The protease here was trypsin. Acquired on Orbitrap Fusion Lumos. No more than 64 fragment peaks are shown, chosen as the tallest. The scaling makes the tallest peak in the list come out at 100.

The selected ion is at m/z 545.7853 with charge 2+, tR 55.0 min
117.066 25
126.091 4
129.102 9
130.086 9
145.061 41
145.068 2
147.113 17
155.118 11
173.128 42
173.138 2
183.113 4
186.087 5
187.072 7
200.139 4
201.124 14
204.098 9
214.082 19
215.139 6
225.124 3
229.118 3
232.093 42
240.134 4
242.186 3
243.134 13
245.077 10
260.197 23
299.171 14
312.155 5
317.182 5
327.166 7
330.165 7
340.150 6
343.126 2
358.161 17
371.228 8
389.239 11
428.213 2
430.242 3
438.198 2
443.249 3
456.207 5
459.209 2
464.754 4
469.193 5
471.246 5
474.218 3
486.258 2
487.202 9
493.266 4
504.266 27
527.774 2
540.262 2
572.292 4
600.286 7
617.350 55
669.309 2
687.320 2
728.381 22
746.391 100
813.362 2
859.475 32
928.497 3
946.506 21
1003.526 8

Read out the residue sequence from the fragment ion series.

The precursor ion (m/z 545.7853, charge 2+) has a neutral mass of 1089.556 Da.

y ladder (C-terminus first), start = water + proton (19.018):
y1 147.113: +128.095 = K
y2 260.197: +113.084 = L/I
y3 389.239: +129.042 = E
y4 504.266: +115.027 = D
y5 617.350: +113.084 = L/I
y6 746.391: +129.041 = E
y7 859.475: +113.084 = L/I
y8 946.506: +87.031 = S
y9 1003.526: +57.020 = G
What is left from the last y ion to MH+: 87.04 = S

b ions read from the N-terminal end; the starting point is a proton (1.007):
b2 145.061: +144.054 = a gap that could be G + S
b3 232.093: +87.032 = S
b5 474.218: +242.125 = a gap that could be E + L/I, or K + N

The spectrum is assigned to SGSLELDELK, calculated mass 1089.555 Da. The masses do not tell L from I, so that choice is not read from the ladders.

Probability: 0.99
Marked peaks: 746.391 is y6, 617.350 is y5, 232.093 is b3, 173.128 is internal SL-CO, 145.061 is b2, 859.475 is y7, 504.266 is y4, 117.066 is a2, 260.197 is y2, 728.381 is y6-H2O, 946.506 is y8, 214.082 is b3-H2O, 147.113 is y1, 358.161 is internal ELD, 201.124 is internal SL, 243.134 is internal LE, 389.239 is y3, 245.077 is internal DE, 129.102 is y1-H2O, 487.202 is internal ELDE, 204.098 is a3, 130.086 is y1-NH3, 371.228 is y3-H2O, 1003.526 is y9, 327.166 is b4-H2O, 330.165 is internal SLE, 215.139 is internal LE-CO, 340.150 is internal ELD-H2O, 456.207 is b5-H2O, 312.155 is internal SLE-H2O, 471.246 is internal LELD, 464.754 is y8-H2O 2+, 493.266 is y9-H2O 2+, 183.113 is internal SL-H2O, 443.249 is internal SLEL, 229.118 is internal LD, 928.497 is y8-H2O, 242.186 is y2-H2O, 430.242 is y7 2+, 474.218 is b5, 225.124 is internal LE-H2O, 486.258 is y4-H2O, 813.362 is b8-H2O